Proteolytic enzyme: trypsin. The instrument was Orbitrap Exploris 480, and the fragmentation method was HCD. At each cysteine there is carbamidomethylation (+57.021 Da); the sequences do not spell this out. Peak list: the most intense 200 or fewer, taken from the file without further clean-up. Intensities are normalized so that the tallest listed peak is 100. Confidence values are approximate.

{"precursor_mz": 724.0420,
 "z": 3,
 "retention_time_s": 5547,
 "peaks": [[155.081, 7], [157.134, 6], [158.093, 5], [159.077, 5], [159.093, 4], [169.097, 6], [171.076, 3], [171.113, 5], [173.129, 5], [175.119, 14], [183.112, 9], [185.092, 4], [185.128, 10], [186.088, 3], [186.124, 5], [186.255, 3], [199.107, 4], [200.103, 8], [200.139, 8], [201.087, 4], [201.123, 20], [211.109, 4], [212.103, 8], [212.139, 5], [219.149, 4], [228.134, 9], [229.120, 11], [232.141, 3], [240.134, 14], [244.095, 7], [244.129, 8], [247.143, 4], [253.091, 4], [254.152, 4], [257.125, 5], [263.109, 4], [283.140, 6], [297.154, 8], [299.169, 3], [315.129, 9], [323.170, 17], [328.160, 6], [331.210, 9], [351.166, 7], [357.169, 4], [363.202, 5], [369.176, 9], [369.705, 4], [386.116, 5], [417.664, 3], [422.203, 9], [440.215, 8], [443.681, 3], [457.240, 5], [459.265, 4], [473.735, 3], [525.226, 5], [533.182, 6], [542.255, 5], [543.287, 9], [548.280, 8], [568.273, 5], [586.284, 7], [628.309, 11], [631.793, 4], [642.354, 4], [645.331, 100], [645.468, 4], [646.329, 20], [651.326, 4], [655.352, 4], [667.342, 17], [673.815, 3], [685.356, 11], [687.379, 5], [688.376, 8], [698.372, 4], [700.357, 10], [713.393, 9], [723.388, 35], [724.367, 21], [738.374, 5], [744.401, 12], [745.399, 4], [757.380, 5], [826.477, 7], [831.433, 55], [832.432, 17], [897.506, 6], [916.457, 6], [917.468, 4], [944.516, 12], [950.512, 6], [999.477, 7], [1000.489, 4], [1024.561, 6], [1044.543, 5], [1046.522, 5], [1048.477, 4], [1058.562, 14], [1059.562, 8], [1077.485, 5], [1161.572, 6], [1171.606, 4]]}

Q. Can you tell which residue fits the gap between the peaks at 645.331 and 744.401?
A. A gap of 99.070 fits valine (V), residue mass 99.068.

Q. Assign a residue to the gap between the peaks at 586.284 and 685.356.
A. The difference is 99.072, which corresponds to valine (V), residue mass 99.068.

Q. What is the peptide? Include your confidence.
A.
- EVGTAQVAQDLNISVPNASTR 99%

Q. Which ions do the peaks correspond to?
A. 158.09 -> y1-NH3, 159.08 -> internal GT, 171.11 -> internal VA, 175.12 -> y1, 186.09 -> internal NA, 200.10 -> internal AQ, 200.14 -> internal QV-CO, 201.12 -> a2, 211.11 -> b2-H2O, 212.10 -> internal PN, 228.13 -> internal QV, 229.12 -> b2, 244.10 -> internal QD, 283.14 -> internal PNA, 299.17 -> internal AQV, 315.13 -> internal AQD, 323.17 -> y6++, 363.20 -> y3, 369.18 -> b4-H2O, 440.22 -> b5-H2O, 548.28 -> y5, 568.27 -> b6-H2O, 586.28 -> b6, 628.31 -> y6-NH3, 645.33 -> y6, 646.33 -> y6 isotope, 667.34 -> b7-H2O, 685.36 -> b7, 738.37 -> b8-H2O, 744.40 -> y7, 745.40 -> y7 isotope, 831.43 -> y8, 832.43 -> y8 isotope, 944.52 -> y9, 999.48 -> b10, 1058.56 -> y10, 1059.56 -> y10 isotope

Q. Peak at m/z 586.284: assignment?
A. m/z 586.284 is b6: the first 6 residues (EVGTAQ), charge 1+.

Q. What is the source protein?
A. DNA-binding protein (Rmet_3357, Q1LHZ7), residues 135 to 155.